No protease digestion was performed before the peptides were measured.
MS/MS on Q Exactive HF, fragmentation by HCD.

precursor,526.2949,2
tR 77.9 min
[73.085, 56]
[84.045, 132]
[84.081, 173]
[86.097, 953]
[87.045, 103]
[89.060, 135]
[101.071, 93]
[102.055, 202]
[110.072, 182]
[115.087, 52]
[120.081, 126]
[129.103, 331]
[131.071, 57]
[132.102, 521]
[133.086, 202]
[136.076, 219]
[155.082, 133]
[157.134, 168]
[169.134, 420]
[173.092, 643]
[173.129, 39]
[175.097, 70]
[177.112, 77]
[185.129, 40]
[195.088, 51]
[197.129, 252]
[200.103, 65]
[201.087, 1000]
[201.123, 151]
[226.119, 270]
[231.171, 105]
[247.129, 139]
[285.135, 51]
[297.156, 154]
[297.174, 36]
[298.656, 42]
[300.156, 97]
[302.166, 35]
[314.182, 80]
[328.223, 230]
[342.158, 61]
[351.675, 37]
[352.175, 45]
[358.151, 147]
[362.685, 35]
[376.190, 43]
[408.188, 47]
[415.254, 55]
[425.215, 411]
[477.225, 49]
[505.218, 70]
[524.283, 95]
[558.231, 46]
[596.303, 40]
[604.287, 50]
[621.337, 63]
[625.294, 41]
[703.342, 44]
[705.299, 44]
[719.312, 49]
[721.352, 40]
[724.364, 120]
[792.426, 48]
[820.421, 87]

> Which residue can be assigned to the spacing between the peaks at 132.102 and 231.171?
The residue matching the gap of 99.069 is valine (V), residue mass 99.068.

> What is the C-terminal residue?
Leucine or isoleucine [L/I].

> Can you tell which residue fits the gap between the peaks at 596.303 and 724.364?
The residue matching the gap of 128.061 is glutamine (Q), residue mass 128.059.

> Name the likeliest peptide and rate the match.
- AEVPQAQPVL (confidence 99%)

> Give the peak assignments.
84.045 is immonium E-H2O, 86.097 is immonium L/I, 101.071 is immonium Q, 102.055 is immonium E, 132.102 is y1, 173.092 is a2, 201.087 is b2, 231.171 is y2, 297.156 is internal PQA, 300.156 is b3, 328.223 is y3, 425.215 is internal PQAQ, 596.303 is b6, 621.337 is internal PQAQPV, 724.364 is b7